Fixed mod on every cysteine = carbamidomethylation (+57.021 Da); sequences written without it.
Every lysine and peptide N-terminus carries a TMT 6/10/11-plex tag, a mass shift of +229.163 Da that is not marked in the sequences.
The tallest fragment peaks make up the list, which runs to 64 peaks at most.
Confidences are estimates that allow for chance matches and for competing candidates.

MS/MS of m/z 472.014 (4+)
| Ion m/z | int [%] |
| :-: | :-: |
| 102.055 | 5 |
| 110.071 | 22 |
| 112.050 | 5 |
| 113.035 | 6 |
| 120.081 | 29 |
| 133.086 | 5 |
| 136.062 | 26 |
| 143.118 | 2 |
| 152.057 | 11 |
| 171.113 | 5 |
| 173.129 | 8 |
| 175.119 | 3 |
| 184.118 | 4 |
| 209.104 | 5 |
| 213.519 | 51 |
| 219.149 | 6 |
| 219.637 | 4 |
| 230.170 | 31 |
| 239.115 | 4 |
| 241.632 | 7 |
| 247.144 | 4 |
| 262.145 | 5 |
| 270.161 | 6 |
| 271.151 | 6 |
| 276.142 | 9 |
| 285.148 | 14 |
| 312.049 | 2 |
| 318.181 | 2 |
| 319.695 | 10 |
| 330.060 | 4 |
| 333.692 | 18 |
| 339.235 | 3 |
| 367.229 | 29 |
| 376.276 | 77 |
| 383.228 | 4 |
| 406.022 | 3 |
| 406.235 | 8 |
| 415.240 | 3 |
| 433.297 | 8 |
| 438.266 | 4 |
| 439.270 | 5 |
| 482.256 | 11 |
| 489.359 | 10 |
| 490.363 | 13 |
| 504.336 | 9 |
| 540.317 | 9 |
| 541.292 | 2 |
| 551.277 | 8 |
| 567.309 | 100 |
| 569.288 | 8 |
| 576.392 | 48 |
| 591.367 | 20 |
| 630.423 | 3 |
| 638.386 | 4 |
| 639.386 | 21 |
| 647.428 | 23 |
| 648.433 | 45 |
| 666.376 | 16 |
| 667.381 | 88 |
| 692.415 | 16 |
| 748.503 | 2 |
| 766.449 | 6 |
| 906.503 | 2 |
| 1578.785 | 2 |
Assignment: HDSVFVAAHTSAGK (prob. 99%)
Modified residues: only the fixed ones
Molecular formula: C78[13C]8H135N21[15N]2O24
Explained intensity: 34%
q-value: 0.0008
Protein's organism: Homo sapiens
Neutral mass: 1884.027 Da
Residues the ladder does not order: V4-A8
Peak identities:
110.071 imm H
120.081 imm F
184.118 b1²⁺
230.170 whole tag
241.632 b2²⁺
276.142 b3-H2O²⁺
285.148 b3²⁺
318.181 int FVA
339.235 a1
367.229 b1
376.276 y1
406.235 y6-H2O²⁺
415.240 y6²⁺
433.297 y2
482.256 b2
504.336 y3
541.292 a3
551.277 b3-H2O
569.288 b3
591.367 y4
692.415 y5

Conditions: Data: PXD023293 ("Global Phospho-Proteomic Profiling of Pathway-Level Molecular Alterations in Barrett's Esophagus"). This sample is of Homo sapiens origin. The sample: material: esophageal biopsy; multiplexed: Barrett's esophagus, paired adjacent normal and non-Barrett's control biopsies. The digestion used trypsin. What were the spectra measured on? Q Exactive HF-X. Note that fragments of known charge are reported as if singly charged.